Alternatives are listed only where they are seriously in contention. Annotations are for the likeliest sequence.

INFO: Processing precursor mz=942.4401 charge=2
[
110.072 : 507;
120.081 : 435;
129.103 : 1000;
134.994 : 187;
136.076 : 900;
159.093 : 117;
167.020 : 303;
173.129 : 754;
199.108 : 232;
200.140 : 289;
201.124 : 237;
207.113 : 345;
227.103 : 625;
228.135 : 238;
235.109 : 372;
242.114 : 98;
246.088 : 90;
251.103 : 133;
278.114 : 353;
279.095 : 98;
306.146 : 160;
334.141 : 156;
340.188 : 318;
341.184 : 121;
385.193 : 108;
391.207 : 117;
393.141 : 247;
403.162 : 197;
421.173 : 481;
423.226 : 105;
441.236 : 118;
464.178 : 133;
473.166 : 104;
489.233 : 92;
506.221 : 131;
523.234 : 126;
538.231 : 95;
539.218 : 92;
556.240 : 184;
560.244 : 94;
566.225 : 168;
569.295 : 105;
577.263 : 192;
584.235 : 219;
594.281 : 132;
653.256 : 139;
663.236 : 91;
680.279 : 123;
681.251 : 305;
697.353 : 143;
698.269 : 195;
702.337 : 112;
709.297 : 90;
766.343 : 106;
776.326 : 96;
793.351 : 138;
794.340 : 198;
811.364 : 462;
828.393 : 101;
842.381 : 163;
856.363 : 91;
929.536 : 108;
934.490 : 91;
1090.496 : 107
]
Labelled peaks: 120.081 (imm(F)), 173.129 (a2), 201.124 (b2), 523.234 (y4), 594.281 (y5), 709.297 (y6), 842.381 (y14 2+), 856.363 (y7)
Candidate peptides:
1. TVPELTQQMFDAKNMM - 90%
Modified residues: none; Theoretical neutral mass: 1882.8627 Da; Mass error: +1.5 ppm; Precursor neutral mass: 1882.866 Da; Residues whose order the peaks leave open: T1-V2, P3-M9, K13-M16

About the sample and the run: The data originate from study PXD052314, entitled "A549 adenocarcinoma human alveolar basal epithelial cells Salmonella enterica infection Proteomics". The study covers Escherichia coli and Homo sapiens. Sample details: strain: A549; material: cells. Was there a digestion step? No, the peptides were measured without protease treatment. Fragmentation: HCD; instrument: Orbitrap Exploris 480.